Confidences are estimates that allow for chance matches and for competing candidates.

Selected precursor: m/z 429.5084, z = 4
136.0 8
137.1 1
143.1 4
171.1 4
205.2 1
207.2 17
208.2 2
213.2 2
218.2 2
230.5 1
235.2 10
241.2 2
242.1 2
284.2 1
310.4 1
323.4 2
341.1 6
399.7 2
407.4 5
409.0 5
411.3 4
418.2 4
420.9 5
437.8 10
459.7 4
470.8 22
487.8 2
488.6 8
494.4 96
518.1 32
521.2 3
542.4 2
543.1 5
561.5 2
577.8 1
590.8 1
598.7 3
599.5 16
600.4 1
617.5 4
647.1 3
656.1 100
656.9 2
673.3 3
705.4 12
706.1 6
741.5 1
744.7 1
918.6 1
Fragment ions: 561.5 = y5 | 411.3 = y7++ +FL | 459.7 = y8++ +P | 599.5 = y10++ +LR(+10) | 656.1 = y11++ +L | 437.8 = y11+++ | 705.4 = y12++ +V | 470.8 = y12+++ | 494.4 = y13+++ +A | 647.1 = y11-H2O++ | 207.2 = a2 | 235.2 = b2 or y2-NH3 | 518.1 = y14+++ or b5
Assignment: YAAVLLR(+10)PFLTHAPK(+8)
Match probability: 0.99
Also possible: none in contention
Modified residues: a heavy SILAC label on R7 and a heavy SILAC label on K15
Formula: C70[13C]12H129N15[15N]6O18
Mass error: -0.2 ppm
Explained intensity: 76%
Cleavages seen: 7 of 14
Protein match: Methionine--tRNA ligase (metG, P67578)
Protein positions: 466-480
Species: Staphylococcus aureus
Residues the ladder does not order: Y1-A2, L6-R7, F9-L10, T11-K15

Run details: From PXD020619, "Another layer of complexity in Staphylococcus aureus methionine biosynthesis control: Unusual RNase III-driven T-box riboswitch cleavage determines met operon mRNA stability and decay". The material is from Staphylococcus aureus subsp. aureus str. Newman. Recorded for this sample: strain: Newman; material: cells; medium: chemically defined medium without methionine; treatment: methionine addition after methionine deprivation; dose: 10 mM methionine. Digestion enzyme: trypsin. Expect fragment mass errors of up to 0.5 m/z.